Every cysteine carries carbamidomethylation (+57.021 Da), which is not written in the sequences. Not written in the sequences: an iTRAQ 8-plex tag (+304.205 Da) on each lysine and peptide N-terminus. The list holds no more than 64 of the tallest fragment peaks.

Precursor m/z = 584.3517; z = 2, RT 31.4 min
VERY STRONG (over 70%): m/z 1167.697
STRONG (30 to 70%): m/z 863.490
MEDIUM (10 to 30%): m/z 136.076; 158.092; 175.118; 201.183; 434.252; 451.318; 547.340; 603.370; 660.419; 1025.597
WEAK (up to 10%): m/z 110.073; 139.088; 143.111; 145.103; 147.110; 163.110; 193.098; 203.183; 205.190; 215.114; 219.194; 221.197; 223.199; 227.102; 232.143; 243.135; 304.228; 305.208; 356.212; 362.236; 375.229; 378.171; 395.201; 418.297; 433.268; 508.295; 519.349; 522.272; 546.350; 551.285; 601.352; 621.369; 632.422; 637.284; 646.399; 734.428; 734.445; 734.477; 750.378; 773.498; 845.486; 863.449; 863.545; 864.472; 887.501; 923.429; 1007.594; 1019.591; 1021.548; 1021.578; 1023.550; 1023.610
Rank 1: ELLLYGR
Confidence: toss-up
Other possibilities: ELLIYGR - toss-up
Leucine and isoleucine cannot be told apart here.
Neutral mass: 1166.689 Da
Interpreted peaks for the first candidate:
136.076 immonium Y
158.092 y1-NH3+
175.118 y1+
215.114 y2-NH3+
232.143 y2+
305.208 cleaved tag
378.171 y3-NH3+
395.201 y3+
434.252 b1+
508.295 y4+
519.349 a2+
547.340 b2+
621.369 y5+
632.422 a3+
660.419 b3+
734.445 y6+
773.498 b4+
1167.697 precursor+

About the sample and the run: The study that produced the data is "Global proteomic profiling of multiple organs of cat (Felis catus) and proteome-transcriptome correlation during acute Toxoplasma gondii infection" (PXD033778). In terms of species, the sample is from Felis catus. Experimental condition: time: 7 days post-infection. Enzyme: trypsin. Acquisition was done on TripleTOF 5600.